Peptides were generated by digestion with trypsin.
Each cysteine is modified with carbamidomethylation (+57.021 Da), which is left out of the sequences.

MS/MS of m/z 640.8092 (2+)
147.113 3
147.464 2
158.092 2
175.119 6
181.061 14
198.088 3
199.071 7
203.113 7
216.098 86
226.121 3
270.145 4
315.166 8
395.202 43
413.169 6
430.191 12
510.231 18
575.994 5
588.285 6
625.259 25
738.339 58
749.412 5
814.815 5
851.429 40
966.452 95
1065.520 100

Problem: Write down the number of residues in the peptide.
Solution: Number of residues: 11.

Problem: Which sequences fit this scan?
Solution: SQVDILDDGYR (prob. 99%)

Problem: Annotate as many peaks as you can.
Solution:
m/z 158.092: y1-17
m/z 175.119: y1
m/z 198.088: b2-18
m/z 199.071: b2-17
m/z 216.098: b2
m/z 315.166: b3
m/z 395.202: y3
m/z 413.169: b4-17
m/z 430.191: b4
m/z 510.231: y4
m/z 588.285: y10-18^2
m/z 625.259: y5
m/z 738.339: y6
m/z 851.429: y7
m/z 966.452: y8
m/z 1065.520: y9